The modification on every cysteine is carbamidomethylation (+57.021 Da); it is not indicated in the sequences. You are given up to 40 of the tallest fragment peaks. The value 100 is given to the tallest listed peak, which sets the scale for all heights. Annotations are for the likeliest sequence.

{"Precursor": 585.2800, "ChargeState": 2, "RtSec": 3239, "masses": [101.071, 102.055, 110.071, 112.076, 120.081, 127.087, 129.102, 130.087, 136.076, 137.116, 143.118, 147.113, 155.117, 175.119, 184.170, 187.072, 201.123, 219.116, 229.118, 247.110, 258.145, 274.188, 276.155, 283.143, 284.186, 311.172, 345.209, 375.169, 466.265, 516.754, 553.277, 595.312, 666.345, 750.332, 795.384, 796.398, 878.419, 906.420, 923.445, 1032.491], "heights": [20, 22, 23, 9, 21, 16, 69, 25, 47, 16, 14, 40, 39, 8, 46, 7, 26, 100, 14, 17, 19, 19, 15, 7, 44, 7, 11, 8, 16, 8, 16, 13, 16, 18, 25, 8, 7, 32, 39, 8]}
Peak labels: [(147.113, "y1"), (466.265, "y3"), (595.312, "y4"), (666.345, "y5"), (795.384, "y6"), (923.445, "y7"), (247.110, "b2"), (375.169, "b3"), (130.087, "y1-NH3"), (906.420, "y7-NH3"), (219.116, "a2"), (553.277, "prec-CH4SO++"), (102.055, "imm E"), (136.076, "imm Y")]
Assignment: M[+15.9949]VQEAERYK
Conf.: good
Calculated mass: 1168.5547 Da; Precursor mass error: -7.9 ppm; From protein: Heat shock-related 70 kDa protein 2 (HSPA2, P54652); Taxon: Homo sapiens; Order not shown by the fragments: M1-V2, R7-Y8

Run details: Sample source (organism): Homo sapiens. Recorded for this sample: material: formalin-fixed paraffin-embedded tumor tissue; clinical group: diffuse large B-cell lymphoma; mixed: patient tumor and super-SILAC cell line standard; extract: tryptic peptides, strong anion exchange fractionation. Proteins were cut into peptides with trypsin. Ions fragmented via HCD.